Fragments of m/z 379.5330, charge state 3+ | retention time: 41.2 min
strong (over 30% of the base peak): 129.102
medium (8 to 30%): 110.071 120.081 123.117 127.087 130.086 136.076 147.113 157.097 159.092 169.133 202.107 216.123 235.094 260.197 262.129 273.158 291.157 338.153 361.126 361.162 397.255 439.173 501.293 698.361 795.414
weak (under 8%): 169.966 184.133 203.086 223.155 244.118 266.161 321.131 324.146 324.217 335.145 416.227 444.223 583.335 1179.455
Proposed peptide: GVQGPDWHLK
Probability correct: 99%
Formula: C52H77N15O14; Calculated mass: 1135.5774 Da; Precursor error: -0.2 ppm; Share of listed intensity explained: 49%; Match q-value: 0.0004; Source protein: Neuroblast differentiation-associated protein AHNAK (AHNAK, Q09666); Observed mass: 1135.577 Da
Fragment matches: 147.113 (y1), 260.197 (y2), 397.255 (y3), 583.335 (y4), 698.361 (y5), 795.414 (y6), 157.097 (b2), 130.086 (y1-NH3), 129.102 (a2), 324.146 (WH internal), 439.173 (DWH internal), 110.071 (H immonium), 159.092 (W immonium)

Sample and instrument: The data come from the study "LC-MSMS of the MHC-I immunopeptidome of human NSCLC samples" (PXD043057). Source organism: Homo sapiens. The sample: material: lung tumor tissue; clinical group: non-small cell lung carcinoma; extract: MHC class I immunoprecipitation (W6/32), eluted peptides. Digestion protocol: none (no protease). Instrument of acquisition: orbitrap.